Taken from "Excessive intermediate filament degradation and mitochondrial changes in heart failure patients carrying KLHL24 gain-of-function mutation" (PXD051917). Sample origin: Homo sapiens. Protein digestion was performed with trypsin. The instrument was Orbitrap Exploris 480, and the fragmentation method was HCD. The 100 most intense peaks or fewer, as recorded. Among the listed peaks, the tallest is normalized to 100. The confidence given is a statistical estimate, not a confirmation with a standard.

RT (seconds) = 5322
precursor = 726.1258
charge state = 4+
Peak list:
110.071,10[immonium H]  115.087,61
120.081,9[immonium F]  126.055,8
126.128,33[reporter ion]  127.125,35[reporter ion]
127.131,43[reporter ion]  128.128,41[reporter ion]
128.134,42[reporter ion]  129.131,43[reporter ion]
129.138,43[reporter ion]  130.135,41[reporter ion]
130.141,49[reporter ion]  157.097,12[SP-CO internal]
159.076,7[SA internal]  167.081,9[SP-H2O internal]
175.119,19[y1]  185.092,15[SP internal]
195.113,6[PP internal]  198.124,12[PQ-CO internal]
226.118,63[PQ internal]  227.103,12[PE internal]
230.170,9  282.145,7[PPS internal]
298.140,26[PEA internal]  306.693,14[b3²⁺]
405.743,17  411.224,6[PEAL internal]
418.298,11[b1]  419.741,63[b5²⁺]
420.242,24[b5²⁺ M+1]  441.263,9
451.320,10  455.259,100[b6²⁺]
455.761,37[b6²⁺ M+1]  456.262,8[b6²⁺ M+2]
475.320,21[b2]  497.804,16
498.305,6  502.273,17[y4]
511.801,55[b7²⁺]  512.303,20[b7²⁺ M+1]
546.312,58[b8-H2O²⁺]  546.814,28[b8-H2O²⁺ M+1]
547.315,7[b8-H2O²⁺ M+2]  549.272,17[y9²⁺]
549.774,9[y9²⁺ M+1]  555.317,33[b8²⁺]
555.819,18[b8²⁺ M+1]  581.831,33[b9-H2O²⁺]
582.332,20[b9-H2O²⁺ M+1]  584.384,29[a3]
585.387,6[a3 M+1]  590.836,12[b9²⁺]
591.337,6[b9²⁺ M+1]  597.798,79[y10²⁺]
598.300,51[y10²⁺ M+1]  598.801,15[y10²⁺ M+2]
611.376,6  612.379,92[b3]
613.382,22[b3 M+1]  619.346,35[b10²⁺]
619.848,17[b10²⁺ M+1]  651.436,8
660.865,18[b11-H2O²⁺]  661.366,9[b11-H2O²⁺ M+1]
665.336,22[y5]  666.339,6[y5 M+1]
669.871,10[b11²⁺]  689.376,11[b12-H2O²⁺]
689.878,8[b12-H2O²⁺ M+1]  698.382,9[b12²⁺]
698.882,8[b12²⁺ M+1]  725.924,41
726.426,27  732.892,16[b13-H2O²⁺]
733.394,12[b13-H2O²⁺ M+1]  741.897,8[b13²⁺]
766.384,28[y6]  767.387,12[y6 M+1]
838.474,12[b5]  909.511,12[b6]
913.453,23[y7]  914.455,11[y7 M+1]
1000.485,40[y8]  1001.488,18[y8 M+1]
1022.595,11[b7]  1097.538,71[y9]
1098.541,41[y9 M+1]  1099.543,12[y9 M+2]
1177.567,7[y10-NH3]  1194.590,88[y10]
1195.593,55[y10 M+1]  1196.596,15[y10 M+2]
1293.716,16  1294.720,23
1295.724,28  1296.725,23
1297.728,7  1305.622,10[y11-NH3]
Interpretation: [TMTpro]-LGHPEALSAGTGSPQPPSFTYAQQR
P(correct): 0.99
Also possible: -
Modifications: a TMTpro tag on the N-terminus; Molecular formula: C122[13C]7H198N34[15N]2O40; Theoretical neutral mass: 2900.4742 Da; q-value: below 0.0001; Protein's organism: Homo sapiens; Order taken from the database: P4-E5, P14-Q15, A22-Q24